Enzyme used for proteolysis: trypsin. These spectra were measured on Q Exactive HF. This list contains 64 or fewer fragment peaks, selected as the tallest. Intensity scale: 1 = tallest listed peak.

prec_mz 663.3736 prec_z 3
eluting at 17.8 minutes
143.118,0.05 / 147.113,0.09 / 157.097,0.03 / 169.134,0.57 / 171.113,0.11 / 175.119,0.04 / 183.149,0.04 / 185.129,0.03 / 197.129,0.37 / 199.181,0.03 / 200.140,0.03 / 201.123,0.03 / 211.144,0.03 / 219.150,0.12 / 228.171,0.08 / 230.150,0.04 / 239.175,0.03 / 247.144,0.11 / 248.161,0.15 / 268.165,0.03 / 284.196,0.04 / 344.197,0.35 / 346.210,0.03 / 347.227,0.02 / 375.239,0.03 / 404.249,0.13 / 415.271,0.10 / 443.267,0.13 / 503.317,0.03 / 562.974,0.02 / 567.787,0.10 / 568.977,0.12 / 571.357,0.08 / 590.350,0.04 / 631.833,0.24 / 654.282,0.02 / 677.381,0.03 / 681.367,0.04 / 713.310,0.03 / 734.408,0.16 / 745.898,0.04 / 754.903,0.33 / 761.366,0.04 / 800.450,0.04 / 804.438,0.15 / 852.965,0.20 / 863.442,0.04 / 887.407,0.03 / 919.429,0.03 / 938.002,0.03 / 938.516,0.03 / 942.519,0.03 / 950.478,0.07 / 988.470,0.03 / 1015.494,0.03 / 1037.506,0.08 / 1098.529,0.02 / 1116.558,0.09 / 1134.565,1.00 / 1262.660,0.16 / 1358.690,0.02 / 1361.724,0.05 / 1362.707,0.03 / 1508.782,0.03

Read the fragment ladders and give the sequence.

The precursor at m/z 663.3736 with charge 3+ has a neutral mass of 1987.099 Da.

y-ion series, C-terminus onward, starting at 19.018 (water plus a proton):
y1 147.113: +128.095 = K
y2 248.161: +101.048 = T
y3 347.227: +99.066 = V
y4 404.249: +57.022 = G
y5 503.317: +99.068 = V
y6 590.350: +87.033 = S
y7 677.381: +87.031 = S
y8 734.408: +57.027 = G
y9 863.442: +129.034 = E
y10 950.478: +87.036 = S
y11 1037.506: +87.028 = S
y12 1134.565: +97.059 = P
y13 1262.660: +128.095 = K
y14 1361.724: +99.064 = V
y15 1508.782: +147.058 = F
MH+ - last y ion: 479.32 = a stretch of undetermined residues

From the N-terminus, the b series, with one proton (1.007) as its origin:
b2 171.113: +170.106 = maybe A + V, or G + L/I; order not shown
b3 284.196: +113.083 = L/I

Across the two ladders, b 284.196 to the complement of y 1508.782: 196.14 = maybe P + V; order not shown

Reading, N- to C-terminus: (170.106 Da)L(196.14 Da)FVKPSSEGSSVGVTK (unresolved stretches are given as masses). Mass does not tell L from I, so L stands for either.

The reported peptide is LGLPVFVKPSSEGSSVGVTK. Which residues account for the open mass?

170.106 Da is LG, whose residues add up to 170.106.
196.14 Da is PV, whose residues add up to 196.121.
Peptide mass: 1987.099 Da (calculated).

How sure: 0.99
Fragment annotation:
| m/z | ion |
|---|---|
| 143.118 | a2+ |
| 147.113 | y1+ |
| 157.097 | VG internal |
| 169.134 | PV-CO internal |
| 171.113 | b2+ |
| 183.149 | LP-CO internal |
| 197.129 | PV internal |
| 201.123 | VT internal |
| 211.144 | LP internal |
| 219.150 | VF-CO internal |
| 228.171 | VK internal |
| 230.150 | y2-H2O+ |
| 247.144 | VF internal |
| 248.161 | y2+ |
| 268.165 | GLP internal |
| 284.196 | b3+ |
| 344.197 | PVF internal |
| 346.210 | VFV internal |
| 347.227 | y3+ |
| 375.239 | FVK internal |
| 404.249 | y4+ |
| 443.267 | PVFV internal |
| 503.317 | y5+ |
| 567.787 | y12++ |
| 568.977 | y17+++ |
| 571.357 | PVFVK internal |
| 590.350 | y6+ |
| 631.833 | y13++ |
| 677.381 | y7+ |
| 681.367 | y14++ |
| 734.408 | y8+ |
| 745.898 | y15-H2O++ |
| 754.903 | y15++ |
| 804.438 | y16++ |
| 852.965 | y17++ |
| 863.442 | y9+ |
| 938.002 | y19++ |
| 950.478 | y10+ |
| 1037.506 | y11+ |
| 1116.558 | y12-H2O+ |
| 1134.565 | y12+ |
| 1262.660 | y13+ |
| 1361.724 | y14+ |
| 1508.782 | y15+ |